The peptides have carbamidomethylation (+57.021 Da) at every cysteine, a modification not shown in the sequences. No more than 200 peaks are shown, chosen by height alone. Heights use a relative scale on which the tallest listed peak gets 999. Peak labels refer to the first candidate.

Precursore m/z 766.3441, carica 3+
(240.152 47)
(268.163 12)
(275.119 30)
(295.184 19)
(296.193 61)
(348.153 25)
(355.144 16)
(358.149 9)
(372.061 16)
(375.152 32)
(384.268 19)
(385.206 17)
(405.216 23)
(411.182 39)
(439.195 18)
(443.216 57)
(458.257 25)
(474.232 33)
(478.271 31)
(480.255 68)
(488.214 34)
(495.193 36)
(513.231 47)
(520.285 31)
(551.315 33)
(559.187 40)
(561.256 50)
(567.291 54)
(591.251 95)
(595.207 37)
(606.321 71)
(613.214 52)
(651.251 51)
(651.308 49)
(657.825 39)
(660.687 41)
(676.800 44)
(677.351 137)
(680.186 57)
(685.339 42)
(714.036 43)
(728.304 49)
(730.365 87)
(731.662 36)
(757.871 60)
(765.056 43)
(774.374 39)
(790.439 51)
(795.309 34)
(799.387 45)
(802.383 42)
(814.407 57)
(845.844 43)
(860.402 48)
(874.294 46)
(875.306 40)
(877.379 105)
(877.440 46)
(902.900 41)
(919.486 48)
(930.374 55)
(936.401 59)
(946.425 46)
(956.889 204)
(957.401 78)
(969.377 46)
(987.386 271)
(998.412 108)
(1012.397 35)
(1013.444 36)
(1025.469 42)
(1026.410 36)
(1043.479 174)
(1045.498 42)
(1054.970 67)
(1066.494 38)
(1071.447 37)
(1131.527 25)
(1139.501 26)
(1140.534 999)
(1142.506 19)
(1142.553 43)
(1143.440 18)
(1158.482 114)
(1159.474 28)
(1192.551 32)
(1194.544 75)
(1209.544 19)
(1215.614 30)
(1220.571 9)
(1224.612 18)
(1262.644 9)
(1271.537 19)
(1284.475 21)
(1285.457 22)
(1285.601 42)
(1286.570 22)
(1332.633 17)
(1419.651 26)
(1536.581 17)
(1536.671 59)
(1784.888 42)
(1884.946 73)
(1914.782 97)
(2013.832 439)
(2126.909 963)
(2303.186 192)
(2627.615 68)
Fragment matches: {"480.255": "y3", "513.231": "y8-18(2+)", "567.291": "y4", "730.365": "y5", "946.425": "y7", "956.889": "y16(2+)", "998.412": "y17-18(2+)", "1013.444": "b9", "1025.469": "y8-18", "1043.479": "y8", "1140.534": "y9", "1209.544": "y10-18", "1536.671": "y13", "2013.832": "y17", "2126.909": "y18"}
Sequence: AVLTCSEHDGSPPSEYSWFK
Confidence: very high
Mods: only the fixed ones
Monoisotopic mass: 2296.0106 Da
Mass error: -0.1 ppm
Share of listed intensity explained: 44%
Bonds covered: 11 of 19
Protein's organism: Mus musculus
Observed mass: 2296.010 Da

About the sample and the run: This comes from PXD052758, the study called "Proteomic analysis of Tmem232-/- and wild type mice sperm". The sample is from Mus musculus. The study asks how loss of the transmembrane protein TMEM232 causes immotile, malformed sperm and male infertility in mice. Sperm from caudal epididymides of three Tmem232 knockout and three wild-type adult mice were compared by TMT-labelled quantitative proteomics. Recorded for this sample: material: sperm from caudal epididymis; time: 8 weeks old; multiplexed genotypes: Tmem232 knockout and wild type. The proteins had been digested by trypsin. Measurements were performed with timsTOF Pro as the instrument. These are deconvoluted peaks, so an ion of higher charge, the precursor included, can appear at its 1+ m/z.